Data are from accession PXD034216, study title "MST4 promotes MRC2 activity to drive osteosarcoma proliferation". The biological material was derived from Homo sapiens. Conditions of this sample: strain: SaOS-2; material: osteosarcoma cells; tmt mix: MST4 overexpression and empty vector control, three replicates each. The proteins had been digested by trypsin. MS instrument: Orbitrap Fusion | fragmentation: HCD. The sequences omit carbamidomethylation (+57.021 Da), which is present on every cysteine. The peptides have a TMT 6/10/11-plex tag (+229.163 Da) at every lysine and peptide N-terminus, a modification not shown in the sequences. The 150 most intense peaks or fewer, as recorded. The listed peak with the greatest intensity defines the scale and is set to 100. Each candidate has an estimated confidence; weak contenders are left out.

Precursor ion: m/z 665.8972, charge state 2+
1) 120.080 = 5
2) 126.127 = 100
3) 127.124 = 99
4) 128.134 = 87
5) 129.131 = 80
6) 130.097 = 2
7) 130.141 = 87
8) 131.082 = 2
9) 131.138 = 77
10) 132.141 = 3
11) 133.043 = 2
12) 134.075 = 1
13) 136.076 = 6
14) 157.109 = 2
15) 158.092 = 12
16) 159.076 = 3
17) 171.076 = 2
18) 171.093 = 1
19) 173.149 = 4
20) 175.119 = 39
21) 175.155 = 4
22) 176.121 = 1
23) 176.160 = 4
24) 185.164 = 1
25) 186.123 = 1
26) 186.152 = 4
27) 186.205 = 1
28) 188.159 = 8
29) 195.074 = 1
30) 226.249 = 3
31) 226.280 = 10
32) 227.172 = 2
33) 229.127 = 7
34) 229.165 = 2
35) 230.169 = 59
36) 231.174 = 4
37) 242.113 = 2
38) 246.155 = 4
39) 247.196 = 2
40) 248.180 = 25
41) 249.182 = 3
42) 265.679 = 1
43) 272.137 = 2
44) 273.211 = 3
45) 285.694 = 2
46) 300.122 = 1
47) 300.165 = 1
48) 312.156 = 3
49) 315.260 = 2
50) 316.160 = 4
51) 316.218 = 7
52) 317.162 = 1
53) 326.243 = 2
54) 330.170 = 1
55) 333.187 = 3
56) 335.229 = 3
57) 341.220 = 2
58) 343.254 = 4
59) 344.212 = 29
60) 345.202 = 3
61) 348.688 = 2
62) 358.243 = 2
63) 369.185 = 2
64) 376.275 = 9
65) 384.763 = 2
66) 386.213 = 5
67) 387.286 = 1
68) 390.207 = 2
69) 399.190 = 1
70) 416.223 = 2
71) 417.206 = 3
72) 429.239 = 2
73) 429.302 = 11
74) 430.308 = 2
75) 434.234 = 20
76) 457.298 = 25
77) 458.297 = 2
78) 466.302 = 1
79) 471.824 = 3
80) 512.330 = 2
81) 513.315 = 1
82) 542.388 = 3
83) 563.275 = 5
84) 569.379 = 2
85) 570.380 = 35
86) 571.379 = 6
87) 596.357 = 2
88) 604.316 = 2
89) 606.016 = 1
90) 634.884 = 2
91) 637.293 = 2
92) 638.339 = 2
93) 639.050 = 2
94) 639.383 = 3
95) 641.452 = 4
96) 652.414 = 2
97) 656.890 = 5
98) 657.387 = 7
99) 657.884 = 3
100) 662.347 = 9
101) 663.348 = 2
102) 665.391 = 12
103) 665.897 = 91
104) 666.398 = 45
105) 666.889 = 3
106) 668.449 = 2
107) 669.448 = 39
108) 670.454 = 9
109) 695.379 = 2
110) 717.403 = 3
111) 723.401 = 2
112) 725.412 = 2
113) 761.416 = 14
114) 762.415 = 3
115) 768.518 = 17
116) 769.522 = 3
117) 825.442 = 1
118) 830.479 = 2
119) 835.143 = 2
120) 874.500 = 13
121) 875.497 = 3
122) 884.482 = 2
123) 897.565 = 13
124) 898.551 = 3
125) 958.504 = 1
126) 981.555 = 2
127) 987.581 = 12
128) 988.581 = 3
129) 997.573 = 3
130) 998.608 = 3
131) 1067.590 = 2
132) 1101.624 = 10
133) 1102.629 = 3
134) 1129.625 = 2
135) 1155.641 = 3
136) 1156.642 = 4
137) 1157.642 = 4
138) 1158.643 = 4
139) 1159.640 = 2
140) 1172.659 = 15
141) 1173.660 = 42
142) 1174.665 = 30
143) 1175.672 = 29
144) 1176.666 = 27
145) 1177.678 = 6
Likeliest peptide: NLLVVETSAR
Probability correct: 99%
PTMs: only the fixed ones | Molecular formula: C55[13C]4H104N15[15N]O18 | Theoretical neutral mass: 1329.7819 Da | Explained intensity: 74% | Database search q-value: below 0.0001 | Taxon: Homo sapiens | Precursor neutral mass: 1329.780 Da | Order not fixed by the main ion series: none
Fragment assignments: 126.127 = reporter ion; 127.124 = reporter ion; 128.134 = reporter ion; 129.131 = reporter ion; 130.141 = reporter ion; 131.082 = internal SA-CO; 131.138 = reporter ion; 132.141 = reporter ion 13C; 157.109 = y1-H2O; 158.092 = y1-NH3; 159.076 = internal SA; 175.119 = y1; 176.121 = y1 13C; 229.127 = y2-NH3; 230.169 = intact tag; 231.174 = intact tag 13C; 246.155 = y2; 316.160 = y3-NH3; 316.218 = a1; 317.162 = y3-NH3 13C; 326.243 = internal LLV; 333.187 = y3; 344.212 = b1; 416.223 = y4-H2O; 417.206 = y4-NH3; 429.239 = y8-NH3²⁺; 429.302 = a2; 430.308 = a2 13C; 434.234 = y4; 457.298 = b2; 542.388 = a3; 563.275 = y5; 570.380 = b3; 571.379 = b3 13C; 641.452 = a4; 652.414 = b4-NH3; 656.890 = prec-H2O²⁺; 657.387 = prec-NH3²⁺; 657.884 = prec-NH3²⁺ 13C; 662.347 = y6; 663.348 = y6 13C; 665.897 = prec²⁺; 666.398 = prec²⁺ 13C; 669.448 = b4; 670.454 = b4 13C; 761.416 = y7; 762.415 = y7 13C; 768.518 = b5; 769.522 = b5 13C; 874.500 = y8; 875.497 = y8 13C; 897.565 = b6; 987.581 = y9; 988.581 = y9 13C; 998.608 = b7